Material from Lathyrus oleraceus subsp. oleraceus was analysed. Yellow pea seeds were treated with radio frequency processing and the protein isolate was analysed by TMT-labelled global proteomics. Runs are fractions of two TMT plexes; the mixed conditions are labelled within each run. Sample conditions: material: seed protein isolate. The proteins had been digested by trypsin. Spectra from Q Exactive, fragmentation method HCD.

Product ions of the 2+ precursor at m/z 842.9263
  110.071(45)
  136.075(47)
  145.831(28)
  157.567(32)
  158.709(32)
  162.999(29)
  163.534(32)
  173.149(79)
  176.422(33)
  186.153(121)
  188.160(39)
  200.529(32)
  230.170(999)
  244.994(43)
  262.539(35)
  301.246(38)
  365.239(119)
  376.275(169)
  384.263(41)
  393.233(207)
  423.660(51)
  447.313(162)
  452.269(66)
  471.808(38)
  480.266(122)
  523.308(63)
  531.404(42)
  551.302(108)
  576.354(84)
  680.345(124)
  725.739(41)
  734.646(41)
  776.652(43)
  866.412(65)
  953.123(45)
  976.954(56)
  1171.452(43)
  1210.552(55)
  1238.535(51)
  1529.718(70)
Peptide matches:
- [TMT6plex]-YSAEGENEEAK[TMT6plex] 99%
Molecular formula: C66[13C]8H115N15[15N]2O27
Calculated monoisotopic mass: 1683.8357 Da
Explained intensity: 67%
Neutral mass: 1683.838 Da
Peak labels:
136.075: immonium Y
230.170: cleaved tag
365.239: a1
376.275: y1
393.233: b1
447.313: y2
452.269: a2
480.266: b2
523.308: a3
551.302: b3
576.354: y3
680.345: b4
866.412: b6
1238.535: b9